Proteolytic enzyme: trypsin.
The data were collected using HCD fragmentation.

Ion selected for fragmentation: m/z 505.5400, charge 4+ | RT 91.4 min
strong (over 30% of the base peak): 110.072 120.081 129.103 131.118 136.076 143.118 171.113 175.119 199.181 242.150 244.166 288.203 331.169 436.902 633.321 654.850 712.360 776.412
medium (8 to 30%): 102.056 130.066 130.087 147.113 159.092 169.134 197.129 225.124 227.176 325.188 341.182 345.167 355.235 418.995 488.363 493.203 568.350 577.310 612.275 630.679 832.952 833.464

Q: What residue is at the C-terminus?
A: That is arginine (R).

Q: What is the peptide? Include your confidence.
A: LQLIKDYREKVESELR
Estimated probability: 90%
Next best: none

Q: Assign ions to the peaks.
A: Imm-E = 102.056 | Imm-Y = 136.076 | y1 = 175.119 | b2-NH3 = 225.124 | b2 = 242.150 | y2 = 288.203 | b3 = 355.235 | y10+++ = 436.902 | int(YREK) = 577.310 | y5 = 633.321 | y10++ = 654.850 | y11++ = 712.360 | y12++ = 776.412 | y13++ = 832.952